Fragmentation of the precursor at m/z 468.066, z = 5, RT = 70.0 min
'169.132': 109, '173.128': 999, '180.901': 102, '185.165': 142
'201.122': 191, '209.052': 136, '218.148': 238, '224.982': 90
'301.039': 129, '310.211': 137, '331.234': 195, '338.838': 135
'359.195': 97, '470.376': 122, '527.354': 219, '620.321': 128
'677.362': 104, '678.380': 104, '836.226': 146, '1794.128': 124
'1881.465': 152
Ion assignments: y2 +AK (218.148), y3 +L (331.234), y5 +PV (527.354), b2 +SL (201.122), b4 +SA (359.195), a2 (173.128), int. LPV (310.211)
Best match: SLSAVLLSHAHIDHSGALPVLAK
Confidence: possible, 60%
Measured neutral mass: 2335.294 Da

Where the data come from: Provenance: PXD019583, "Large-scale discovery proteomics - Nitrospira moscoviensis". The sample derives from Nitrospira moscoviensis. Sample details: run type: fraction series; strain: M-1; genome: NZ_CP011801.1; material: cells; medium: NOB mineral salts medium with nitrite; setting: membrane bioreactor, steady state; extract: soluble protein fraction, high pH reversed-phase fractionated; fraction: high pH fraction 7. For digestion, trypsin was used. Spectra from Q Exactive.